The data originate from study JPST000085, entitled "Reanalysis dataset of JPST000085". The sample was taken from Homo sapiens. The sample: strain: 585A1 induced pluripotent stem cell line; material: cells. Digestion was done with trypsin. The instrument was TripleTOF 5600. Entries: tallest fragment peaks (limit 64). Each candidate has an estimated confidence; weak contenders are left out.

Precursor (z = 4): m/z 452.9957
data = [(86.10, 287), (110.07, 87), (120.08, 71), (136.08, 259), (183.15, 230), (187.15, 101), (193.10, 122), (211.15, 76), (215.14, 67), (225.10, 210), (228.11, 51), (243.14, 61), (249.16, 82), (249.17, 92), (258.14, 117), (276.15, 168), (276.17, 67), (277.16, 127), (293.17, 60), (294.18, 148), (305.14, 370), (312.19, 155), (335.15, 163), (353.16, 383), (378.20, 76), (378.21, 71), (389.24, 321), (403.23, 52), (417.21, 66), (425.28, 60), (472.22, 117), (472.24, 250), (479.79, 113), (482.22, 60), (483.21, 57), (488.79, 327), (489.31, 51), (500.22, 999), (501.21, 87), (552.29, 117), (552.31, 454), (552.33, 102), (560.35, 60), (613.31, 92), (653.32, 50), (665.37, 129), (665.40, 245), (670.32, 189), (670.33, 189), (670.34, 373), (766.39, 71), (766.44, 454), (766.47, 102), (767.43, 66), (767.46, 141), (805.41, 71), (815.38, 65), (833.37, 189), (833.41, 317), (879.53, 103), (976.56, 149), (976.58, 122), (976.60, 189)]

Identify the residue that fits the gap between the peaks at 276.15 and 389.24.
Observed 113.09, residue mass 113.08, matched to leucine or isoleucine (L/I).

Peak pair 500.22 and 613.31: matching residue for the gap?
The residue matching the gap of 113.09 is leucine or isoleucine (L/I), residue mass 113.08.

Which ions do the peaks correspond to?
276.15 (y2) | 389.24 (y3) | 552.31 (y4) | 665.40 (y5) | 766.44 (y6) | 879.53 (y7) | 976.58 (y8) | 488.79 (y8 2+) | 225.10 (b2) | 353.16 (b3) | 500.22 (b4) | 613.31 (b5) | 670.33 (b6) | 833.41 (b7) | 417.21 (b7 2+) | 767.43 (b13 2+) | 258.14 (y2-H2O) | 479.79 (y8-H2O 2+) | 335.15 (b3-H2O) | 482.22 (b4-H2O) | 483.21 (b4-NH3) | 815.38 (b7-H2O) | 805.41 (a7) | 187.15 (internal IT-CO) | 215.14 (internal IT) | 243.14 (internal LE) | 294.18 (internal PIT-H2O) | 312.19 (internal PIT) | 425.28 (internal PITL) | 86.10 (immonium L/I) | 110.07 (immonium H) | 120.08 (immonium F) | 136.08 (immonium Y)

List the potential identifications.
HSQFIGYPITLYLEK
Estimated confidence: 95%

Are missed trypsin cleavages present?
Zero missed sites.

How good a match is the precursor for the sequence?
Calculation gives m/z 452.9950, hence an error of +1.6 ppm.